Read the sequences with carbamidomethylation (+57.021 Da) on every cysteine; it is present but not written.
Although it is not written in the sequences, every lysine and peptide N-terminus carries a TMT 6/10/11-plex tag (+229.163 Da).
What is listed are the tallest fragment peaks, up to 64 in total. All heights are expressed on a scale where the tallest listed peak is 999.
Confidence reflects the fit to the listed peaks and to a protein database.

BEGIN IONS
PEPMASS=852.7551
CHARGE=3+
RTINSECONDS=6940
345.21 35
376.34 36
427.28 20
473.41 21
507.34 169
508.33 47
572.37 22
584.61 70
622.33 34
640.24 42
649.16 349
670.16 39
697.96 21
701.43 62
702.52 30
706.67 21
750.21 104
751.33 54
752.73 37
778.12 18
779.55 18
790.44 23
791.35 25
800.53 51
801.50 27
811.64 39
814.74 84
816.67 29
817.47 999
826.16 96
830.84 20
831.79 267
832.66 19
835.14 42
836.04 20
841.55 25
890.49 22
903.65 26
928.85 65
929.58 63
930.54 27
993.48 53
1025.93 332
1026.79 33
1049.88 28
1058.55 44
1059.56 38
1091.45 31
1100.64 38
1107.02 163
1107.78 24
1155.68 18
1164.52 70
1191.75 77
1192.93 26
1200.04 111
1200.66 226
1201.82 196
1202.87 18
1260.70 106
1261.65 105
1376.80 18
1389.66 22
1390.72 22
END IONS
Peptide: DGGIEVEESDEFIREDMK [0.99]
Modified residues: only the fixed ones
Formula: C103[13C]8H176N24[15N]2O40S
Monoisotopic mass: 2555.2467 Da
Precursor mass error: -1.3 ppm
Share of listed intensity explained: 39%
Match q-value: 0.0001
Organism: Homo sapiens
Assigned peaks:
b1 345.21
y1 376.34
y2 507.34
y2 isotope 508.33
b4 572.37
y8 2+ 649.16
b5 701.43
b5 isotope 702.52
y10 2+ 750.21
b6 800.53
b6 isotope 801.50
y11 2+ 814.74
y5-NH3 890.49
b14 2+ 903.65
b7 929.58
b7 isotope 930.54
b16 2+ 1025.93
b8 1058.55
y17 2+ 1107.02
b10 1260.70
b10 isotope 1261.65
b11 1389.66
b11 isotope 1390.72

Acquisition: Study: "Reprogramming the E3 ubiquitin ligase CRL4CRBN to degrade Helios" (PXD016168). The sample was obtained from Homo sapiens. Protein digestion was performed with trypsin. Run on Orbitrap Fusion Lumos, fragmented with CID. Expect fragment mass errors of up to 0.5 m/z.